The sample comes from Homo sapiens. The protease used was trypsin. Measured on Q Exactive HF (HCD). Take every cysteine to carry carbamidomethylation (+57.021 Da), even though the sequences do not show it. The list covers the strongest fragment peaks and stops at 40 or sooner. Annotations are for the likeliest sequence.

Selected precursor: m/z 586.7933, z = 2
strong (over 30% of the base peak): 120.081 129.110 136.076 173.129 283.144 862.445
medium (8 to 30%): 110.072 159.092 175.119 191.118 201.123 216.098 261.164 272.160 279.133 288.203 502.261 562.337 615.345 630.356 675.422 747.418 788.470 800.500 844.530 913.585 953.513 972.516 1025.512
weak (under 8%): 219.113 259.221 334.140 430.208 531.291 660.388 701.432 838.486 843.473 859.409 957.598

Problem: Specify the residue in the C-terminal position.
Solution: R = arginine.

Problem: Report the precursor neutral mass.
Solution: Subtract 1.00728 from the m/z and multiply the result by 2: 1171.572 Da.

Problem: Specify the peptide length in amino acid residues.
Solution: The peptide is 10 residues long.

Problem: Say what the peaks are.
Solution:
immonium F 120.081
immonium Y 136.076
y8 862.445
a2 283.144
y1 175.119
y7 747.418
y2 288.203
internal SGA 216.098
y9 1025.512
y6 660.388

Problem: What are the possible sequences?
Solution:
  FYDSGAIMLR: 99%
Probably co-isolated: SIENVVQDLR/2 at m/z 586.82, with b2 201.123, y4 531.291, y5 630.356, y7 843.473, y8 972.516